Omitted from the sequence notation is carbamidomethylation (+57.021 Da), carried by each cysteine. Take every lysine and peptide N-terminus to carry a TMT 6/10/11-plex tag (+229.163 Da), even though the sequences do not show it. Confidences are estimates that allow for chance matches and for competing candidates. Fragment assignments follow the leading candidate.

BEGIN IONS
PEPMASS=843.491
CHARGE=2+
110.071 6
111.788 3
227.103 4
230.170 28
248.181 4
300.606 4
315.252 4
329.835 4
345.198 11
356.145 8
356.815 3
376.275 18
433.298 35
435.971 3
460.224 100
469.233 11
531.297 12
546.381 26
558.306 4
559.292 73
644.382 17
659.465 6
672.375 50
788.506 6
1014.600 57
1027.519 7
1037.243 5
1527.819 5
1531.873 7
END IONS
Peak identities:
| m/z | ion |
|---|---|
| 376.275 | y1 +K |
| 433.298 | y2 +G |
| 546.381 | y3 +L |
| 659.465 | y4 +I |
| 788.506 | y5 +E |
| 1014.600 | y7 +PE |
| 345.198 | b1 +D |
| 460.224 | b2 +D |
| 559.292 | b3 +V |
| 672.375 | b4 +I |
| 1027.519 | b7 +PEE |
| 531.297 | a3 |
| 644.382 | a4 |
| 227.103 | PE internal |
| 356.145 | PEE internal |
| 230.170 | cleaved tag |
First choice: DDVIPEEILGK, 99%
Backbone bonds with an ion: 9 of 10
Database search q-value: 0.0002
Protein: Dual specificity mitogen-activated protein kinase kinase 4 (MAP2K4, P45985)
Residues: 197-207
Protein's organism: Homo sapiens
Measured neutral mass: 1684.967 Da
Cleavage: one end was not made by the enzyme
Stretches of unproven order: P5-E6

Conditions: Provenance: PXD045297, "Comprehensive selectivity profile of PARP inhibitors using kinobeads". Sample: Homo sapiens. Kinobeads competition pull-down with PARP inhibitors (olaparib, talazoparib, niraparib) in a lysate mix of human cell lines and placenta, in a 9-point dose-response with TMT quantification. The aim is to find kinase off-targets of each inhibitor. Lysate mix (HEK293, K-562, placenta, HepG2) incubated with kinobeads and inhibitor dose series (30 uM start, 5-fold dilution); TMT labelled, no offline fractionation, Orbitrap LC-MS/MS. The sample: material: lysate mix of HEK293, K-562, HepG2 cells and placenta; method: kinobeads pull-down, TMT labelled. Peptides were generated by digestion with trypsin.